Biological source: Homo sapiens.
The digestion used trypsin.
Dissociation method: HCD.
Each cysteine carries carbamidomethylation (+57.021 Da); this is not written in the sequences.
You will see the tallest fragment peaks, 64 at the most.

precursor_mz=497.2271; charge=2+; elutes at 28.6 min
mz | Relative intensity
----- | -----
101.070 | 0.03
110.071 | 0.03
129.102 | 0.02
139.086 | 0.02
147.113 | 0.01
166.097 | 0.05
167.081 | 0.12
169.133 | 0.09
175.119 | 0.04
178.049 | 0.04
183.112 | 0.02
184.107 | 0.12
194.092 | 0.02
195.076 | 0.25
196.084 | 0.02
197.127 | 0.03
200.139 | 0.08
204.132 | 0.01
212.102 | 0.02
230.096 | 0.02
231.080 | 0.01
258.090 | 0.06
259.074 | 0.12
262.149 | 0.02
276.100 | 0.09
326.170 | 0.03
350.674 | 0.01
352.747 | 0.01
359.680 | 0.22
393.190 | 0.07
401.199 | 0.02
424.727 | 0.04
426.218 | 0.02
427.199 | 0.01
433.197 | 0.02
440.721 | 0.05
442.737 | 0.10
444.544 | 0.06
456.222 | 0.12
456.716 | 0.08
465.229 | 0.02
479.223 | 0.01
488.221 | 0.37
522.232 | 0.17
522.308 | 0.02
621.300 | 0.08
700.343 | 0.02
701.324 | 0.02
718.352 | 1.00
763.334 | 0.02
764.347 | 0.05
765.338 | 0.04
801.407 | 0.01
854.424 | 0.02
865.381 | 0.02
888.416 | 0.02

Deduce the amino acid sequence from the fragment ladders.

The precursor, m/z 497.2271 with charge state 2+, has neutral mass 992.440 Da.

From the C-terminus, the y series, with water plus one proton (19.018) as its origin:
y1 175.119: +156.101 = R
y2 262.149: +87.030 = S
y3 393.190: +131.041 = M
y4 522.232: +129.042 = E
y5 621.300: +99.068 = V
y6 718.352: +97.052 = P
y7 865.381: +147.029 = M(+15.99)
Remainder from the last y ion to MH+: 128.07 = Q

It matches QM(ox)PVEMSR, which is 992.442 Da by calculation.

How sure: 99%
Matched peaks:
101.070 a1
169.133 int. PV-CO
175.119 y1
197.127 int. PV
212.102 b2-CH4SO
258.090 b2-H2O
259.074 b2-NH3
262.149 y2
276.100 b2
326.170 int. PVE
350.674 y6-H2O++
359.680 y6++
393.190 y3
401.199 y7-CH4SO++
433.197 y7++
465.229 p-CH4SO++
488.221 p-H2O++
522.232 y4
621.300 y5
700.343 y6-H2O
701.324 y6-NH3
718.352 y6
865.381 y7